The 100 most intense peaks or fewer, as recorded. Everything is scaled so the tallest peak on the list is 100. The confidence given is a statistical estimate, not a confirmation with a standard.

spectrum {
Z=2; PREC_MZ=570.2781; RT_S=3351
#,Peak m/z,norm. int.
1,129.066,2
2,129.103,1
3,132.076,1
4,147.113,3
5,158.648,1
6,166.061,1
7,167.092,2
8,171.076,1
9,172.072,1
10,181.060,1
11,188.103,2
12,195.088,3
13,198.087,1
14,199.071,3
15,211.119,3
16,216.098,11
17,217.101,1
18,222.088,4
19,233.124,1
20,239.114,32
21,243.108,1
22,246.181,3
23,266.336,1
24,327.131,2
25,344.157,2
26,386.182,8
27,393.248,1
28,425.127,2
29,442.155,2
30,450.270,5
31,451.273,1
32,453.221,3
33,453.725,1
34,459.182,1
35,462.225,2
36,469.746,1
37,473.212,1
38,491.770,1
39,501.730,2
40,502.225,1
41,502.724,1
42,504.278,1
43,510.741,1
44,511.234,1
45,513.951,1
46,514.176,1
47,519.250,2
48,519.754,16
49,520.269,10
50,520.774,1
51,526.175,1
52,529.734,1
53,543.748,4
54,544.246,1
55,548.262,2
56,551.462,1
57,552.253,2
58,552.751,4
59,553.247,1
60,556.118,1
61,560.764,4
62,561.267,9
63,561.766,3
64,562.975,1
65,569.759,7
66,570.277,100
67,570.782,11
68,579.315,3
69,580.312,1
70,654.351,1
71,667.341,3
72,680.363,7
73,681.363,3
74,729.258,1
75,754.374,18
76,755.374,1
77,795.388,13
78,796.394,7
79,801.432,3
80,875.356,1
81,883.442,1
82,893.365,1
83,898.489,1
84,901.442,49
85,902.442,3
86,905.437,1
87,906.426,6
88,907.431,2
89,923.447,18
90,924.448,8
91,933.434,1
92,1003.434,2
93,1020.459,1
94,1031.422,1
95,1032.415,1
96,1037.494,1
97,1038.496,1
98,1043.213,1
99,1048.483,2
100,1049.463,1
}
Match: TNQDTEGFVK selected as M+1 (0.90)
Mods: none
Share of listed intensity explained: 33%
Observed mass: 1138.542 Da (M+1 peak)
Order not shown by the fragments: none
Matched peaks:
147.113  y1
246.181  y2
393.248  y3
450.270  y4
579.315  y5
680.363  y6
795.388  y7
923.447  y8
462.225  y8^2
1037.494  y9
519.250  y9^2
216.098  b2
344.157  b3
459.182  b4
893.365  b8
129.103  y1-H2O
905.437  y8-H2O
906.426  y8-NH3
453.221  y8-H2O^2
1020.459  y9-NH3
510.741  y9-NH3^2
198.087  b2-H2O
199.071  b2-NH3
327.131  b3-NH3
442.155  b4-NH3
875.356  b8-H2O
188.103  a2
560.764  prec-H2O^2
561.267  prec-NH3^2
217.101  b2 13C
451.273  y4 13C
453.725  y8-H2O^2 13C
519.754  y9^2 13C
561.766  prec-NH3^2 13C
681.363  y6 13C
796.394  y7 13C
907.431  y8-NH3 13C
924.448  y8 13C
Likely also present: THFSYTK(succ)R (2+), giving b2 239.114, b3 386.182, b4 473.212, y3 504.278, y4 667.341, y5 754.374, y6 901.442, y7 1038.496

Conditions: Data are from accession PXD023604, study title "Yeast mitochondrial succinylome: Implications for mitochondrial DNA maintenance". The sample under study is from Saccharomyces cerevisiae. The sample: material: mitochondria (mitoplasts); genotype: wild type; extract: anti-succinyllysine enrichment. Enzymatic digestion was performed using trypsin. Instrument = LTQ Orbitrap Elite; fragmentation = HCD.